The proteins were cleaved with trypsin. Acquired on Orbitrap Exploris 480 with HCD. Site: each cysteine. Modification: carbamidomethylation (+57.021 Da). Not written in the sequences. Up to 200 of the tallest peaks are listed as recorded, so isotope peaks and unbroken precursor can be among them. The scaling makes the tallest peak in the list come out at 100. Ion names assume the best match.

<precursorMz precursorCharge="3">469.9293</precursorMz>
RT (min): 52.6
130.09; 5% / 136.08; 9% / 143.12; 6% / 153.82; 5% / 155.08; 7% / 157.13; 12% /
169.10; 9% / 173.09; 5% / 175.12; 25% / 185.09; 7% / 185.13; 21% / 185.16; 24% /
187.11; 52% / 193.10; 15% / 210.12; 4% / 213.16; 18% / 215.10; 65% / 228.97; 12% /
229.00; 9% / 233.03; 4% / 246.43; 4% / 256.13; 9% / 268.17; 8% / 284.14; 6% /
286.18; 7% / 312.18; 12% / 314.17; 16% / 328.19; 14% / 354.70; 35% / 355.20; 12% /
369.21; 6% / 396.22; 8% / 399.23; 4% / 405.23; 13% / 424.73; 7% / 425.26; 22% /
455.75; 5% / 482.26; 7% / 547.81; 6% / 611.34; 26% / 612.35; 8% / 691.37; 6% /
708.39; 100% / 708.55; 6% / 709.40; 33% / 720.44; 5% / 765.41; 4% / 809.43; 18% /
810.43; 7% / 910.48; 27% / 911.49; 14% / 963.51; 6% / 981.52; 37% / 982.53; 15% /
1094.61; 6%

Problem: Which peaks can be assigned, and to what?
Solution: y1 = 175.12, y2 = 312.18, y3 = 425.26, y4 = 611.34, y5 = 708.39, y5 2+ = 354.70, y6 = 809.43, y6 2+ = 405.23, y7 = 910.48, y7 2+ = 455.75, y8 = 981.52, y9 = 1094.61, y9 2+ = 547.81, b2 = 215.10, b3 = 314.17, y5-NH3 = 691.37, y6-H2O 2+ = 396.22, y8-H2O = 963.51, y8-H2O 2+ = 482.26, a2 = 187.11, a3 = 286.18, AT-H2O internal = 155.08, LA-CO internal = 157.13, AT internal = 173.09, LA internal = 185.13, VL-CO internal = 185.16, VL internal = 213.16, PW internal = 284.14, DVL internal = 328.19, y5 2+ 13C = 355.20, y4 13C = 612.35, y5 13C = 709.40, y7 13C = 911.49, y8 13C = 982.53

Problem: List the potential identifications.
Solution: VDVLATTPWLHR
How sure: very strong

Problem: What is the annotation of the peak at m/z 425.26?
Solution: The ion at m/z 425.26 is y3, corresponding to the last 3 residues (LHR), charge 1+.

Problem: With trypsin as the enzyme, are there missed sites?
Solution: No site was missed.

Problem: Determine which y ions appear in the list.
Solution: y1, y2, y3, y4, y5, y6, y7, y8 and y9.